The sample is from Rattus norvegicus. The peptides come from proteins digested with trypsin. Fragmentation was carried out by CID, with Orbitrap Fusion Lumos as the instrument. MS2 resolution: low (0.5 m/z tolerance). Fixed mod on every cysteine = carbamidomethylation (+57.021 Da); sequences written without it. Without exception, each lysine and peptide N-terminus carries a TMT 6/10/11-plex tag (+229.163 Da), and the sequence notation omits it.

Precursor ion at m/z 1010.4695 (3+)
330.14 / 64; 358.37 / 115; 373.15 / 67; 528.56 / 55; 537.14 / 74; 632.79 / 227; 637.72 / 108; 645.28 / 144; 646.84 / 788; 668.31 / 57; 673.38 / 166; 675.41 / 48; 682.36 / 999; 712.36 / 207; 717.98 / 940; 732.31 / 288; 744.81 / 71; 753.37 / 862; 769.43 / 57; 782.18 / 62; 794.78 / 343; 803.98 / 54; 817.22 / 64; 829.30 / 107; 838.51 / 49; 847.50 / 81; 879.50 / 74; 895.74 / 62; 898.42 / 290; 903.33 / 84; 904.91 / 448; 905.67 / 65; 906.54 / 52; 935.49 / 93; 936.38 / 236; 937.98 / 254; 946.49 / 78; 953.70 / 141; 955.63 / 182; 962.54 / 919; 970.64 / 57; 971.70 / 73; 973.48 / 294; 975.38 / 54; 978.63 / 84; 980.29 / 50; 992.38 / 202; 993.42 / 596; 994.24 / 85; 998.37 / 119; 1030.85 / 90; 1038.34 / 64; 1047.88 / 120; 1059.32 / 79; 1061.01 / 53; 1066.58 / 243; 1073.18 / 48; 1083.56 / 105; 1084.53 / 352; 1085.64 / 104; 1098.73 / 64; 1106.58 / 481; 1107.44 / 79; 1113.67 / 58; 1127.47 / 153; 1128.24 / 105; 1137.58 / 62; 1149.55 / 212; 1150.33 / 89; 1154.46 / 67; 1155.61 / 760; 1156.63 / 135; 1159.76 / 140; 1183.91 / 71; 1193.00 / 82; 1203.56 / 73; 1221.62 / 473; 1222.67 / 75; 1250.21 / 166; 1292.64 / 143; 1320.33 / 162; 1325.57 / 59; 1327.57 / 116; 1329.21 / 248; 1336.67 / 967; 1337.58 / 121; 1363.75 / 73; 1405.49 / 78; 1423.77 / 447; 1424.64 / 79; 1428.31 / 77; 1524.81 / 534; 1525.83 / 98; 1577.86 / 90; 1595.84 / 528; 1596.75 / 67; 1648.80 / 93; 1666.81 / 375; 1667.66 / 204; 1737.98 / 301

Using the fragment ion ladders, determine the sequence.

The precursor sits at m/z 1010.4695 with charge 3+, so the neutral mass is 3028.387 Da.

Stepping through the y ions from the C-terminus, beginning from water plus a proton (19.018):
y? 373.15: +354.13 = a gap, not read here
y? 645.28: +272.13 = a gap, not read here
y? 732.31: +87.03 = S
y? 879.50: +147.19 = F
y? 936.38: +56.88 = G
y? 993.42: +57.04 = G
y? 1106.58: +113.16 = L/I
y? 1221.62: +115.04 = D
y? 1336.67: +115.05 = D
y? 1423.77: +87.10 = S
y? 1524.81: +101.04 = T
y? 1595.84: +71.03 = A
y? 1666.81: +70.97 = A
y? 1737.98: +71.17 = A
From the final y ion to the whole peptide (MH+): 1291.41 = a gap, not read here

b ladder as read from the N-terminus, with a proton (1.007) as the base:
b1 358.37: +357.36 = Q with the terminal +229.16
b? 769.43: +411.06 = a gap, not read here
b? 898.42: +128.99 = E
b? 955.63: +57.21 = G
b? 1084.53: +128.90 = E
b? 1155.61: +71.08 = A
b? 1292.64: +137.03 = H
b? 1363.75: +71.11 = A

That gives Q[gap 411.06]EGEAHAAATSDDLGGFS[gap 272.13][gap 354.13]; these steps do not settle the rest. Each L may be isoleucine.

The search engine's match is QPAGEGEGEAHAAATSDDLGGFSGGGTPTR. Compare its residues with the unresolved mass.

411.06: PAGEG, 411.175 by calculation
272.13: GGGT, 272.112 by calculation
354.13: PTR, 354.202 by calculation
Whole peptide: calculated 3028.396 Da, measured 3028.387.

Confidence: fairly high, 90%
Runners-up: PQAGEGEGEAHAAATSDDLGGFSGGGTPTR: very low, 10%
Peak assignments, assuming the first: b12(2+) 682.36, y14 1336.67, b13(2+) 717.98, b18(2+) 962.54, b14(2+) 753.37, b11(2+) 646.84, b10 1155.61, y11 993.42, y16 1524.81, y17 1595.84, y12 1106.58, y13 1221.62, b17(2+) 904.91, y15 1423.77, y18 1666.81, b9 1084.53, y19 1737.98, y21(2+) 973.48, b7 898.42, y8 732.31, y20(2+) 937.98, b27(2+) 1329.21, y23(2+) or b9-18 1066.58, y10 936.38, b22(2+) 1149.55, b5 or y15(2+) 712.36, y18 iso1 1667.66, b8 955.63, b25(2+) 1250.21, b27-18(2+) 1320.33, y7 645.28, b11 1292.64, b18-18(2+) 953.70, y25(2+) 1159.76, b10 iso1 1156.63, y14 iso1 1337.58, b20(2+) 1047.88, b1 358.37, b9 iso1 1085.64, y16 iso1 1525.83, y18-18 1648.80, y11 iso1 994.24, b23(2+) 1193.00, b16(2+) 847.50, y15 iso1 1424.64, y12 iso1 1107.44, b29(2+) 1428.31, y13 iso1 1222.67, y9 879.50, b12 1363.75, y13-18 1203.56, y17 iso1 1596.75, y3 373.15, a1 330.14, b10-18 1137.58, b6 769.43, b15(2+) 803.98, b16-18(2+) 838.51